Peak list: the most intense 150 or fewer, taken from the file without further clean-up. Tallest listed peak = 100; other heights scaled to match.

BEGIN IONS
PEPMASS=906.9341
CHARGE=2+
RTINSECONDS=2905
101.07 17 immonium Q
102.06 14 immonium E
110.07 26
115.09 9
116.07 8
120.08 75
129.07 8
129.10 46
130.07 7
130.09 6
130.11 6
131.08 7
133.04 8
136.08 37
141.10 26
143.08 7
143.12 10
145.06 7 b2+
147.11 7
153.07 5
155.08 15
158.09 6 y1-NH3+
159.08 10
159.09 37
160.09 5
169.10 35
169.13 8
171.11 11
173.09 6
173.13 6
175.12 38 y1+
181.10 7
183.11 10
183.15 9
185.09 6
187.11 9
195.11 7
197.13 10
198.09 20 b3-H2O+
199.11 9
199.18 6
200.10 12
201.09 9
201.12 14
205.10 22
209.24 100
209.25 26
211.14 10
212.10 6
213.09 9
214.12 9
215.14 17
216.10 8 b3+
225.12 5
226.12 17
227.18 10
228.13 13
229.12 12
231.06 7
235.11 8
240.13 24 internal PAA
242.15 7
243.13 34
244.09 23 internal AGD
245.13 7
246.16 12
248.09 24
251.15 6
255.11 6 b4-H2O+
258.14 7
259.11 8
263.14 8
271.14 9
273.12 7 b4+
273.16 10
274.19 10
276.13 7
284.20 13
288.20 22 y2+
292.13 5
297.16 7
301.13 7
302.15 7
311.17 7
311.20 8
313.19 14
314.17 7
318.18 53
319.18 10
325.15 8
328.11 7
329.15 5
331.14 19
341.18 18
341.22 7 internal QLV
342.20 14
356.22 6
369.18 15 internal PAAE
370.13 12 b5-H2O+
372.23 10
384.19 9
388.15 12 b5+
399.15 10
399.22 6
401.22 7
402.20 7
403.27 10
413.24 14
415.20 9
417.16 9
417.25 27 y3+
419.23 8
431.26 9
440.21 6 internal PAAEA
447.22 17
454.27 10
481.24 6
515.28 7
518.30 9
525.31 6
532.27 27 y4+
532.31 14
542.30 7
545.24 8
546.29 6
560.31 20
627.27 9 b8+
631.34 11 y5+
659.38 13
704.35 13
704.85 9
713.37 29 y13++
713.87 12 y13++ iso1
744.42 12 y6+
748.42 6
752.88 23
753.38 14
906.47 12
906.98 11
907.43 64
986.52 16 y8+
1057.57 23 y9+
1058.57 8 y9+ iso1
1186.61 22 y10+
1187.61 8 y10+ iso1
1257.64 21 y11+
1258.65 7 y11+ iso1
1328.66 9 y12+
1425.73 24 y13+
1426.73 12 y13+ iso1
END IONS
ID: GSAGDPAAEANQLVDELR (prob. 0.90)
Elemental formula: C74H121N23O30 | Theoretical neutral mass: 1811.8650 Da | Precursor error: -6.2 ppm | Explained intensity: 25% | Cleavages seen: 15 of 17 | Observed mass: 1811.854 Da | Order taken from the database: G1-S2, N11-Q12

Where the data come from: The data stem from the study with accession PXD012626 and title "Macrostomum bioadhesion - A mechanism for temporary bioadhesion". Species sampled: Macrostomum lignano. Recorded for this sample: strain: DV1. Proteolysis: trypsin. The mass spectrometer used was Q Exactive, with HCD as the fragmentation method.